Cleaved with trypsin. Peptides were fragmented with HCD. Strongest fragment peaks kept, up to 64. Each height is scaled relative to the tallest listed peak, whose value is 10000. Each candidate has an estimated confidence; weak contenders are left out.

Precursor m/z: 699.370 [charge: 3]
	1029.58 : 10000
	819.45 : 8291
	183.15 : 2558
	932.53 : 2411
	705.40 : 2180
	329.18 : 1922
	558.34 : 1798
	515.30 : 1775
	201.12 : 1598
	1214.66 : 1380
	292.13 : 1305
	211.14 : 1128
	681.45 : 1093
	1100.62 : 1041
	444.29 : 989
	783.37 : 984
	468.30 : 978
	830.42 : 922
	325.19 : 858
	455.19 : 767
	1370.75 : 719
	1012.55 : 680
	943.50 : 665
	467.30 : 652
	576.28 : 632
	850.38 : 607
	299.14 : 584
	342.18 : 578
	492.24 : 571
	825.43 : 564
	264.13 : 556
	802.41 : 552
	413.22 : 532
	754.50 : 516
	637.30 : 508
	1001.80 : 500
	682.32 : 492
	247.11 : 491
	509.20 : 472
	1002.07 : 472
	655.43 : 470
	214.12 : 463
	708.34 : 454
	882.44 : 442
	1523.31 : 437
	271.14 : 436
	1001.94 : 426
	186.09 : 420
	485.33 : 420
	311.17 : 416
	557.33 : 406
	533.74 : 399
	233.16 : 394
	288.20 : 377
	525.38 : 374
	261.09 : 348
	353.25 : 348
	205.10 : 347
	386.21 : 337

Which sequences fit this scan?
SIQYYAGVNAPINFNGLVR
Probability correct: 99%
Alternatives: n/a

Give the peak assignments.
444.29: y4
558.34: y5
705.40: y6
819.45: y7
932.53: y8
1029.58: y9
515.30: y9 2+
1100.62: y10
1214.66: y11
1370.75: y13
201.12: b2
329.18: b3
492.24: b4
783.37: b7
882.44: b8
802.41: y7-NH3
1012.55: y9-NH3
311.17: b3-H2O
637.30: b5-H2O
708.34: b6-H2O
183.15: int PI-CO
186.09: int NA
211.14: int PI
214.12: int VN
264.13: int QY-CO
271.14: int GVN
292.13: int QY
325.19: int PIN
342.18: int AGVN
455.19: int QYY